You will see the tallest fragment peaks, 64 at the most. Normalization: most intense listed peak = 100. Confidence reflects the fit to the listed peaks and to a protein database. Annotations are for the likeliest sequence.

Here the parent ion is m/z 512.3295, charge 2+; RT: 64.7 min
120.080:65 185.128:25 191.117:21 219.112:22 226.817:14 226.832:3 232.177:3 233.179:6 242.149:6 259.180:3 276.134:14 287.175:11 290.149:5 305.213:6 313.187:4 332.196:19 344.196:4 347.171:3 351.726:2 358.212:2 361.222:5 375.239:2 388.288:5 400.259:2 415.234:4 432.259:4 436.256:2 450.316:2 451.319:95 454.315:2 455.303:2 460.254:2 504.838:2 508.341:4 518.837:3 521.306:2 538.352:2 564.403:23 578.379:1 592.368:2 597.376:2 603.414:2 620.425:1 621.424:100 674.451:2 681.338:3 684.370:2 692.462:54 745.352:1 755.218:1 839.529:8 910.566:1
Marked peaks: {"imm(F)": 120.080, "b2": 185.128, "AF-CO internal": 191.117, "AF internal": 219.112, "AGL internal": 242.149, "FAG internal": 276.134, "AFA internal": 290.149, "intact tag": 305.213, "b3": 332.196, "AFAG internal": 347.171, "a5": 432.259, "y1": 451.319, "b5": 460.254, "y2": 564.403, "y3-H2O": 603.414, "y3": 621.424, "y4-H2O": 674.451, "y4": 692.462, "y5": 839.529, "y6": 910.566}
Interpretation: LAFAGLK(tmtpro), probability 70%; alternatively LAFAGIK(tmtpro), probability 30%
Observed mass: 1022.644 Da

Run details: Enzymatic digestion was performed using trypsin. MS used: Orbitrap Fusion Lumos.